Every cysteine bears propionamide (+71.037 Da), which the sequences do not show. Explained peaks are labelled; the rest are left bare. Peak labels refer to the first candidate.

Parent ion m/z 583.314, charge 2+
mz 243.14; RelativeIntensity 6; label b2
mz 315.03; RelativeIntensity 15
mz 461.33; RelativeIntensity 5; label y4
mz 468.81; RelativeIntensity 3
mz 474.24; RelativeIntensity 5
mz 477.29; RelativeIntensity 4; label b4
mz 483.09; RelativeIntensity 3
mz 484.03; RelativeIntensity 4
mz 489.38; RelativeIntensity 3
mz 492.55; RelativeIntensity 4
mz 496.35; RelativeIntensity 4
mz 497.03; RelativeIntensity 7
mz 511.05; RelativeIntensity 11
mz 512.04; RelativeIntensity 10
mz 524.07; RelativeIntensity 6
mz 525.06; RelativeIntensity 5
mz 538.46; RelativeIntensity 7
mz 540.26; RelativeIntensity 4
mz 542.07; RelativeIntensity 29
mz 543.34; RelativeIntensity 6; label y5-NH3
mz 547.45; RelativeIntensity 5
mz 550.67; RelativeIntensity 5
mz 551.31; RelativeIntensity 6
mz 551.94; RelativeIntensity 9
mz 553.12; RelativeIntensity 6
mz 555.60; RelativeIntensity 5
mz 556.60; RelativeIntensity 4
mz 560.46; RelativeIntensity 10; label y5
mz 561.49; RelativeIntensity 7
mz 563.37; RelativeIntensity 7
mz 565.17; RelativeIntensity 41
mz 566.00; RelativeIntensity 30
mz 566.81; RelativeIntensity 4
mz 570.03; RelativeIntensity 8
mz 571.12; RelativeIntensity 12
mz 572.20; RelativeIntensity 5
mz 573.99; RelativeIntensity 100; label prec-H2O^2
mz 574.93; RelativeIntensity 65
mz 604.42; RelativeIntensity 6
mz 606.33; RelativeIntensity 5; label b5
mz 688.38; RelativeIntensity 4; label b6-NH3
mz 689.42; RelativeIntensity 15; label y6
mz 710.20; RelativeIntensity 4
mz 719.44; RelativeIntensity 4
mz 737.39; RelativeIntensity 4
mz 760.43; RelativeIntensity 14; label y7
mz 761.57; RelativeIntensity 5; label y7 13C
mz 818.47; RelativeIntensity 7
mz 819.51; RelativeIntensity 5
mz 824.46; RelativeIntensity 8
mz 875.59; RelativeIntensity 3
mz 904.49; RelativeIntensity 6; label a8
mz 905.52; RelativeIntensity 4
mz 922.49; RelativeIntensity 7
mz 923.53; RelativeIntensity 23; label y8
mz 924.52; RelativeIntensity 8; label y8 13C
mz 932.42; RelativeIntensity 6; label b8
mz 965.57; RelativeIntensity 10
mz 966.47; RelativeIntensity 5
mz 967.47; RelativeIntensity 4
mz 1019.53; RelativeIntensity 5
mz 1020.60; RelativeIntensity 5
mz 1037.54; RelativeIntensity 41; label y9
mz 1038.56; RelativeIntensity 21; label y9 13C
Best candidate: KNYAEVNLSK - 99%
Modifications: none | Theoretical neutral mass: 1164.6139 Da | Explained intensity: 40% | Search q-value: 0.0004 | Precursor neutral mass: 1164.613 Da | Stretches of unproven order: N7-L8, S9-K10

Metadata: Sample details: run type: fraction series; organism: Methanosaeta and Candidatus Velamenicoccus archaeovorus (enrichment culture); material: cells; medium: methanogenic medium with limonene as carbon source; fraction: gel slice 10. The protease here was trypsin. The measurements used LTQ Orbitrap Velos as the mass spectrometer and CID for fragmentation. Expect fragment mass errors of up to 0.5 m/z.